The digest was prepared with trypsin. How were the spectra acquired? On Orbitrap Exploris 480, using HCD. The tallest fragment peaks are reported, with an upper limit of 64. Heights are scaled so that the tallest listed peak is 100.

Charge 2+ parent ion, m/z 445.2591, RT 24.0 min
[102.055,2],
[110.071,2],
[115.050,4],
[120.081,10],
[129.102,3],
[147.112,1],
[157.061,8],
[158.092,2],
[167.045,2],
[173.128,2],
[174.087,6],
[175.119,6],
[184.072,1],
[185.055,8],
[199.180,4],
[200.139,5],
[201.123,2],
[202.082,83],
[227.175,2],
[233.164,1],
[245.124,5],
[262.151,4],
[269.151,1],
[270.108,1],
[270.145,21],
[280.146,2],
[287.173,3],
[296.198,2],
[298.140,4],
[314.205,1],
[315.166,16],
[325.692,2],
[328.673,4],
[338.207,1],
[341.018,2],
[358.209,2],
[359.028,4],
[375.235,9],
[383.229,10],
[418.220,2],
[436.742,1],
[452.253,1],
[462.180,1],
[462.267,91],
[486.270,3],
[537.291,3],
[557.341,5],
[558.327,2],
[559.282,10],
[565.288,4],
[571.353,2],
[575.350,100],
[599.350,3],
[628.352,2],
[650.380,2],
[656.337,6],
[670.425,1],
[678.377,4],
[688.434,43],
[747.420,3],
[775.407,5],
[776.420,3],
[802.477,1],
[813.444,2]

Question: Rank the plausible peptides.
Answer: SNILSLSR
Estimated probability: 0.99

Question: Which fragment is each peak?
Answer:
575.350 y5
462.267 y4
202.082 b2
688.434 y6
315.166 b3
375.235 y3
185.055 b2-NH3
175.119 y1
174.087 a2
557.341 y5-H2O
245.124 y2-NH3
298.140 b3-NH3
262.151 y2
199.180 IL-CO internal
287.173 a3
558.327 y5-NH3
158.092 y1-NH3
227.175 IL internal
201.123 LS internal
173.128 LS-CO internal
358.209 y3-NH3
296.198 ILS-H2O internal
184.072 b2-H2O
670.425 y6-H2O
314.205 ILS internal
436.742 precursor-NH3++
802.477 y7
Probable co-eluting peptide: FRNFLPPESAR (3+, m/z 445.24): b3 418.220, y5 559.282, b4 565.288, y6 656.337